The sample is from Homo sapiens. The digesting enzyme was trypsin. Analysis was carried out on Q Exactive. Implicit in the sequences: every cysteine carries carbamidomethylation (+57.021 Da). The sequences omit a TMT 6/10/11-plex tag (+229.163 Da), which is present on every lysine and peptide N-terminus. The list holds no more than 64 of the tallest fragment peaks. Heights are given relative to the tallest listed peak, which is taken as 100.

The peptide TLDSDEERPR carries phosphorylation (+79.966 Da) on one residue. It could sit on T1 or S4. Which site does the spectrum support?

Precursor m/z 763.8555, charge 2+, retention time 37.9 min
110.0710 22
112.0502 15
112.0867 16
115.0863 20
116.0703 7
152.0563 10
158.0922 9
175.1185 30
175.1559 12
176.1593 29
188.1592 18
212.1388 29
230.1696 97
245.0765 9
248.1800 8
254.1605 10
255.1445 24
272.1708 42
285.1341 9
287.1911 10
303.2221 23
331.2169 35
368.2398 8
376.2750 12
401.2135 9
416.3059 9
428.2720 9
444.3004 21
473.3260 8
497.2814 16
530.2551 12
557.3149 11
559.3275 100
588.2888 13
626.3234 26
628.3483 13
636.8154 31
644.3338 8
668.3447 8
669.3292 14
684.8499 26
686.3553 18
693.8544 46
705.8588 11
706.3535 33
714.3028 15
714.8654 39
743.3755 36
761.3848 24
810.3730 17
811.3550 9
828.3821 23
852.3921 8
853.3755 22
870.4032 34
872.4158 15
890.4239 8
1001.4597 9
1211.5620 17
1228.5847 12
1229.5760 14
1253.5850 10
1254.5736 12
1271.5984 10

Take b1+ at 331.2169, b2+ at 444.3004 and b3+ at 559.3275: this evidence fits S4 and not T1. The modification resides on S4; written in full, TLDS[Phospho]DEERPR.

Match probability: 99%
Labelled peaks: Imm-R-NH3 at 112.0867, y1-NH3+ at 158.0922, y1+ at 175.1185, intact tag at 230.1696, y2-H2O+ at 254.1605, y2-NH3+ at 255.1445, y2+ at 272.1708, a1+ at 303.2221, b1+ at 331.2169, a2+ at 416.3059, y3+ at 428.2720, b2+ at 444.3004, y4+ at 557.3149, b3+ at 559.3275, b4-H3PO4+ at 628.3483, y5-H2O+ at 668.3447, y5-NH3+ at 669.3292, y5+ at 686.3553, parent-H3PO4++ at 714.8654, b5-H3PO4+ at 743.3755, y7-H3PO4+ at 870.4032, b6-H3PO4+ at 872.4158, b7-H3PO4+ at 1001.4597